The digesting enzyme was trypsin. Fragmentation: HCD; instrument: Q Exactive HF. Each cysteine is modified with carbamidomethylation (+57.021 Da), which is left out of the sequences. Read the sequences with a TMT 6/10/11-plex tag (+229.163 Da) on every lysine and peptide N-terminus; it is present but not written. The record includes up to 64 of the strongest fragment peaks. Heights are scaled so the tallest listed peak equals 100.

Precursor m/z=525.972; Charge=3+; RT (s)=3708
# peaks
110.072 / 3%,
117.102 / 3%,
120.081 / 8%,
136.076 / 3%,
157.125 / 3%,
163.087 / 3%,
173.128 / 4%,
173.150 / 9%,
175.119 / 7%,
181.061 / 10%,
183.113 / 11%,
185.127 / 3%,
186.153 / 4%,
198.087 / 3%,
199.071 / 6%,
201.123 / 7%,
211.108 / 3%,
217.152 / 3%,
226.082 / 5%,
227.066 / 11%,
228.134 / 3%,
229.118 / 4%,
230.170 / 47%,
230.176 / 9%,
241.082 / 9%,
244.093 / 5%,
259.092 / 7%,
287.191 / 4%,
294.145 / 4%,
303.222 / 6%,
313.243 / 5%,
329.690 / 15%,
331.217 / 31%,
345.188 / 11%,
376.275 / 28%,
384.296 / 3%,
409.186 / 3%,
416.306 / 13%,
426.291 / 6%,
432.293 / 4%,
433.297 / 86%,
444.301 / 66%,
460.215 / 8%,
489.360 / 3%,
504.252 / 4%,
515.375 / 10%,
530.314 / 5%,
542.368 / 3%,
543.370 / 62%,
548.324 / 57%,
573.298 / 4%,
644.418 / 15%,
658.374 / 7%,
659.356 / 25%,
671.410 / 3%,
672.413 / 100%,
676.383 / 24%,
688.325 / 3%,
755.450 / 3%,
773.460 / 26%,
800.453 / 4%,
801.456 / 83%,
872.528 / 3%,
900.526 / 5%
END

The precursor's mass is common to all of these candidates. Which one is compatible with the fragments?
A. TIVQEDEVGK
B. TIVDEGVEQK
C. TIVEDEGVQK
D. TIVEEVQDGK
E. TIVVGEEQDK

The answer is D. Ion matches (b and y): 6 for A, 4 for B, 5 for C, 11 for D and 4 for E.

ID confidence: very high, 99%
Annotated peaks: 201.123: int(VE-CO), 211.108: int(VE-H2O), 217.152: y2^2+, 228.134: int(VQ), 229.118: int(VE), 230.170: tag ion, 241.082: int(EE-H2O), 244.093: int(QD), 259.092: int(EE), 303.222: a1, 329.690: y4-H2O^2+, 331.217: b1, 376.275: y1, 416.306: a2, 426.291: b2-H2O, 433.297: y2, 444.301: b2, 515.375: a3, 530.314: y3-H2O, 543.370: b3, 548.324: y3, 644.418: a4, 658.374: y4-H2O, 659.356: y4-NH3, 672.413: b4, 676.383: y4, 773.460: a5, 801.456: b5, 872.528: a6, 900.526: b6